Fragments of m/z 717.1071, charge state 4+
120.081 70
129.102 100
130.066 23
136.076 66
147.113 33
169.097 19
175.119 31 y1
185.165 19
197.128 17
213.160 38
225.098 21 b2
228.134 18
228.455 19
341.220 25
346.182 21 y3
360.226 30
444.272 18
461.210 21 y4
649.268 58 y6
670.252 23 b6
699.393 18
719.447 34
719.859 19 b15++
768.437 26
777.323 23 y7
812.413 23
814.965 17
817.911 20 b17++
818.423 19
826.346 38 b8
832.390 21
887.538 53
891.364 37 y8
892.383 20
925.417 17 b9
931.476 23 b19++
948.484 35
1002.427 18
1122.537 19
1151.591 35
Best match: HSSWGDVGVGGSLKAPVLNLNQGMDNGR (good)
PTMs: none
Molecular formula: C121H193N39O40S
Theoretical neutral mass: 2864.3988 Da
Precursor error: +0.2 ppm
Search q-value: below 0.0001
Protein match: Starch-binding domain-containing protein 1 (STBD1, O95210)
Protein positions: 209-236
Species: Homo sapiens
Measured neutral mass: 2864.399 Da
Likely also present: KLPEGESAPLELPAPPALPPK, charge 3, m/z 717.74; its peaks: y1 147.113, y3 341.220, y7 719.447, b8 812.413, y9 887.538, b11 1151.591

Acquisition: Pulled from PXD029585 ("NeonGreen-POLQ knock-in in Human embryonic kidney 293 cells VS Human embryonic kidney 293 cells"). The sample was obtained from Homo sapiens. Sample conditions: strain: HEK-293T; material: nuclear extract; extract: mNeonGreen-Trap immunoprecipitation. Protease for the digest: trypsin. MS2 spectra: HCD, acquired on Orbitrap Exploris 480.